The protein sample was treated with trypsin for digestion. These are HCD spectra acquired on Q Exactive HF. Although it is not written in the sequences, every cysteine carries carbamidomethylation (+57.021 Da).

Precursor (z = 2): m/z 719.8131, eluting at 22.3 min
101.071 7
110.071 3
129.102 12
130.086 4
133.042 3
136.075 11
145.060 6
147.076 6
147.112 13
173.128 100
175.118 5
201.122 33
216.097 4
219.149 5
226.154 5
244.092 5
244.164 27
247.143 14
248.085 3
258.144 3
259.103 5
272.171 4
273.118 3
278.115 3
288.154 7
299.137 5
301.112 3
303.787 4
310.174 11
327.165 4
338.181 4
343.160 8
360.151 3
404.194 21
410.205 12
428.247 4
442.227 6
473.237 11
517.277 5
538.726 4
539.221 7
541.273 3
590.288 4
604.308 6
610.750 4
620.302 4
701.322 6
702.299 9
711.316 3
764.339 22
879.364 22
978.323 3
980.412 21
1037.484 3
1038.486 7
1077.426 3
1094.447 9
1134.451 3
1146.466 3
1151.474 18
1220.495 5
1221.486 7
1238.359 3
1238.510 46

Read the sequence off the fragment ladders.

With a charge of 2+, the precursor at m/z 719.8131 amounts to 1437.612 Da as a neutral molecule.

Beginning at water plus a proton (19.018), read the y ions from the C-terminus:
y1 147.112: +128.094 = K
y2 244.164: +97.052 = P
y3 404.194: +160.030 = C(+57.02)
y4 517.277: +113.083 = L/I
y5 604.308: +87.031 = S
y6 764.339: +160.031 = C(+57.02)
y7 879.364: +115.025 = D
y8 980.412: +101.048 = T
y9 1094.447: +114.035 = N
y10 1151.474: +57.027 = G
y11 1238.510: +87.036 = S
What is left from the last y ion to MH+: 200.11 = a gap that may be L/I + S, or T + V (this step gives no order)

The b ions, taken from the N-terminus, build up from a proton (1.007):
b2 201.122: +200.115 = a gap that may be L/I + S, or T + V (this step gives no order)
b3 288.154: +87.032 = S

Partial sequence: <200.115>SGNTDCSLCPK. L stands for leucine or isoleucine, which have the same mass.

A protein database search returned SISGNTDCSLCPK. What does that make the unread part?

200.115 Da is SI, whose residues add up to 200.116.
The peptide's calculated mass is 1437.623 Da.

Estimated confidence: almost certain, 99%
Ion assignments:
147.112: y1+
244.164: y2+
404.194: y3+
517.277: y4+
604.308: y5+
764.339: y6+
879.364: y7+
980.412: y8+
1094.447: y9+
1151.474: y10+
1238.510: y11+
201.122: b2+
288.154: b3+
129.102: y1-H2O+
130.086: y1-NH3+
226.154: y2-H2O+
1077.426: y9-NH3+
538.726: y9-H2O++
539.221: y9-NH3++
1134.451: y10-NH3+
1220.495: y11-H2O+
1221.486: y11-NH3+
610.750: y11-H2O++
327.165: b4-H2O+
173.128: a2+
145.060: internal SG
216.097: internal NT
258.144: internal ISG
259.103: internal SGN
273.118: internal GNT
360.151: internal SGNT
133.042: C(cam) immonium